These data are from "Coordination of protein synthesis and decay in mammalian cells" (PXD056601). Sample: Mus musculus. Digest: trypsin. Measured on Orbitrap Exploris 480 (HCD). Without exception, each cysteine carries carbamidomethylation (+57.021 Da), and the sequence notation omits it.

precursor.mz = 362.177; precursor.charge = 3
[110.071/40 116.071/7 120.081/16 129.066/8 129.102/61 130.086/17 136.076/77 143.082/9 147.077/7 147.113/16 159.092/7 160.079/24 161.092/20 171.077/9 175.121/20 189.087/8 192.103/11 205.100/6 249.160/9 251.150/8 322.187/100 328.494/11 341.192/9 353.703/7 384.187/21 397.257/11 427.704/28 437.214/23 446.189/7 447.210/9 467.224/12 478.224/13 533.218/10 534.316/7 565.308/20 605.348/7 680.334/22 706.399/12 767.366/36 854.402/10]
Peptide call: TPGNTSWHGK, probability 60% or something unlisted, probability 40%
Measured neutral mass: 1083.509 Da
Peak assignments: 147.113 [y1 +K], 341.192 [y3 +HG], 328.494 [y9+++], 129.102 [y1-H2O], 130.086 [y1-NH3], 110.071 [imm H], 159.092 [imm W]
Probable second peptide in the scan: LYTTAHHLK/3 at m/z 361.87, with 397.257 [y3], 534.316 [y4], 605.348 [y5], 706.399 [y6]